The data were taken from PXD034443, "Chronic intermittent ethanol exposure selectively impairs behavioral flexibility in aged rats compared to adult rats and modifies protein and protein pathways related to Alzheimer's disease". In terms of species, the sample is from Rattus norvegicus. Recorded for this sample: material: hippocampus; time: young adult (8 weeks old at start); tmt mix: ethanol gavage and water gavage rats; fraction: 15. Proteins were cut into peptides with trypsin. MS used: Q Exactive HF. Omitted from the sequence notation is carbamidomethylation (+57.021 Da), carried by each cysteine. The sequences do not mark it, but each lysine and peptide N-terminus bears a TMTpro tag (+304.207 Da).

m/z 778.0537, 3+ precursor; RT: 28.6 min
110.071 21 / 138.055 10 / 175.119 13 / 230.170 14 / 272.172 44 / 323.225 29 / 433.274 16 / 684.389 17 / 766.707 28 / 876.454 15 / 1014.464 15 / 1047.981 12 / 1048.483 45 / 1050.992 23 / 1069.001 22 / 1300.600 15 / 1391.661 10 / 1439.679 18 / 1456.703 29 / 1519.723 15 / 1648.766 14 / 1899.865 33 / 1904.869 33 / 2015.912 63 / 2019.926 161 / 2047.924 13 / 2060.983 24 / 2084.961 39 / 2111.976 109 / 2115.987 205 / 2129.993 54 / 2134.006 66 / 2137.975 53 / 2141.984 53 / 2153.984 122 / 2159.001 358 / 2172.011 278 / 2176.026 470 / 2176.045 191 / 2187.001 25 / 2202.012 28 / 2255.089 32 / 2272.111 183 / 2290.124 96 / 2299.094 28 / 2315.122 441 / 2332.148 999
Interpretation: QWQEHVQQEEQQRPR with a sodium ion in place of a proton (+21.982 Da) (unlocalised) (40%)
Observed mass: 2331.139 Da
What each peak is:
110.071 21 "immonium H" / 138.055 10 "?" / 175.119 13 "y1" / 230.170 14 "?" / 272.172 44 "y2" / 323.225 29 "?" / 433.274 16 "b1" / 684.389 17 "y5" / 766.707 28 "?" / 876.454 15 "b4" / 1014.464 15 "?" / 1047.981 12 "?" / 1048.483 45 "?" / 1050.992 23 "?" / 1069.001 22 "?" / 1300.600 15 "?" / 1391.661 10 "?" / 1439.679 18 "y11-NH3" / 1456.703 29 "y11" / 1519.723 15 "b9" / 1648.766 14 "b10" / 1899.865 33 "?" / 1904.869 33 "b12" / 2015.912 63 "?" / 2019.926 161 "?" / 2047.924 13 "?" / 2060.983 24 "b13" / 2084.961 39 "?" / 2111.976 109 "?" / 2115.987 205 "?" / 2129.993 54 "?" / 2134.006 66 "?" / 2137.975 53 "?" / 2141.984 53 "?" / 2153.984 122 "?" / 2159.001 358 "?" / 2172.011 278 "?" / 2176.026 470 "?" / 2176.045 191 "?" / 2187.001 25 "?" / 2202.012 28 "?" / 2255.089 32 "?" / 2272.111 183 "?" / 2290.124 96 "?" / 2299.094 28 "?" / 2315.122 441 "?" / 2332.148 999 "precursor"